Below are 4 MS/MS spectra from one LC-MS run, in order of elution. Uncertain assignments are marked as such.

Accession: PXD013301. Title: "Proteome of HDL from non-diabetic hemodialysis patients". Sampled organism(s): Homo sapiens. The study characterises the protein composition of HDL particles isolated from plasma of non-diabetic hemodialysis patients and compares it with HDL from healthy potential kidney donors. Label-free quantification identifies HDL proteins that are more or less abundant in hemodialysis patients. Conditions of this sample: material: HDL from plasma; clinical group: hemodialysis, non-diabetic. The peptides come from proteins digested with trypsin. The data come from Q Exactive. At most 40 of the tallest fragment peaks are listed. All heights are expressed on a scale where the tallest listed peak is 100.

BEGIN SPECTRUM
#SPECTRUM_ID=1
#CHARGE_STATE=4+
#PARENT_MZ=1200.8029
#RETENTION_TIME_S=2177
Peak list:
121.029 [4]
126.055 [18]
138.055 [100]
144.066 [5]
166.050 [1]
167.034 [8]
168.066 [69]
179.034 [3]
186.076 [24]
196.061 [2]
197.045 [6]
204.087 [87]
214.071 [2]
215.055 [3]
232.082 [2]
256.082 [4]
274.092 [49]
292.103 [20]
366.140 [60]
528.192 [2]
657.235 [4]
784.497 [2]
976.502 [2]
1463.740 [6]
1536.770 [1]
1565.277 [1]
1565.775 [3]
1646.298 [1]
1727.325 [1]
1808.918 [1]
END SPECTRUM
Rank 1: unidentified

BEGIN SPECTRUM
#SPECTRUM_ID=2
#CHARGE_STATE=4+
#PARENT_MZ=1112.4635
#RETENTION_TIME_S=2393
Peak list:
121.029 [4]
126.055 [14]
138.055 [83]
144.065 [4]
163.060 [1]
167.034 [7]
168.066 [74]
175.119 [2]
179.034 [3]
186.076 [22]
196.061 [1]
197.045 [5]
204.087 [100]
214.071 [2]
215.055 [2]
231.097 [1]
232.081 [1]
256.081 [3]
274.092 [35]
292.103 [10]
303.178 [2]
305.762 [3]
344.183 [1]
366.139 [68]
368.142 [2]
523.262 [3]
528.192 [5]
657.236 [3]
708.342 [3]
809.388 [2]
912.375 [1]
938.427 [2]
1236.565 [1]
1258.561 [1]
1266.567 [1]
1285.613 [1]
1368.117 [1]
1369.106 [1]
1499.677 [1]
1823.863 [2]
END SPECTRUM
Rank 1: TELFSSSC(cam)PGGIMLN(HexNAc4Hex5NeuAc1)ETGQGYQR via the M+1 peak, very likely
Formula: C179H285N35O91S2
Intensity explained: 88%
Protein match: Apolipoprotein M (APOM, O95445)
Species: Homo sapiens
Marked peaks: 138.055: oxonium HexNAc fragment, 144.065: oxonium HexNAc fragment, 168.066: oxonium HexNAc-2H2O, 175.119: y1, 186.076: oxonium HexNAc-H2O, 204.087: oxonium HexNAc, 231.097: b2, 274.092: oxonium NeuAc-H2O, 292.103: oxonium NeuAc, 303.178: y2, 344.183: b3, 366.139: oxonium HexHexNAc, 523.262: y4, 528.192: oxonium Hex2HexNAc, 657.236: oxonium HexHexNAcNeuAc, 708.342: y6, 809.388: y7, 912.375: b8, 938.427: y8, 1236.565: b12, 1266.567: Y0^2, 1368.117: Y1^2

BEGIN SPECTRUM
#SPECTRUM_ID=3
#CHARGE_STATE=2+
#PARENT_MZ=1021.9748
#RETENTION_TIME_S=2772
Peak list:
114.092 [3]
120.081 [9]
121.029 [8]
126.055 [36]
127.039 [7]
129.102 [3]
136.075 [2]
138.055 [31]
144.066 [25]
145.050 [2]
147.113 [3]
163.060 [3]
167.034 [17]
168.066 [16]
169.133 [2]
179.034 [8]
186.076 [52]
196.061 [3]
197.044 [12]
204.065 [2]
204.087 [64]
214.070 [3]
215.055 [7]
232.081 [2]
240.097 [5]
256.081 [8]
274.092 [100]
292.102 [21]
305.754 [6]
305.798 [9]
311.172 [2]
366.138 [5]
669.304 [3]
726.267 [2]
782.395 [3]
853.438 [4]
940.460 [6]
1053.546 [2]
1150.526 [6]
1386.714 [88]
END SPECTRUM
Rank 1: VSFLSALEEYTK + O-linked sugar of composition HexNAc1Hex1NeuAc1 (+656.228 Da) (site open), very likely
Marked peaks: 120.081: immonium F, 129.102: y1-H2O, 136.075: immonium Y, 138.055: oxonium HexNAc fragment, 144.066: oxonium HexNAc fragment, 147.113: y1, 168.066: oxonium HexNAc-2H2O, 186.076: oxonium HexNAc-H2O, 204.087: oxonium HexNAc, 274.092: oxonium NeuAc-H2O, 292.102: oxonium NeuAc, 366.138: oxonium HexHexNAc, 669.304: y5, 782.395: y6, 853.438: y7, 940.460: y8, 1053.546: y9, 1386.714: Y0

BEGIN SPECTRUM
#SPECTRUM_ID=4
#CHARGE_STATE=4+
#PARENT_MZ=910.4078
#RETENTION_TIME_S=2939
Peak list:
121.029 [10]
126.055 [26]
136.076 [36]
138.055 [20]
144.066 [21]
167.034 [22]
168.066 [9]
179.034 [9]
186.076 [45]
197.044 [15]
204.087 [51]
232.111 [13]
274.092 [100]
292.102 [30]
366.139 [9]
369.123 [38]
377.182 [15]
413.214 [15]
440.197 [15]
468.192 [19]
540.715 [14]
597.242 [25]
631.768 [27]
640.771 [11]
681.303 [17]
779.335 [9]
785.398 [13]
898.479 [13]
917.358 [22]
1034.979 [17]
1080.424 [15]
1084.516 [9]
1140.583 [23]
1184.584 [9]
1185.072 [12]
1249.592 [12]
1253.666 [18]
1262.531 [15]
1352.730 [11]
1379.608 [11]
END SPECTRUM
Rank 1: none found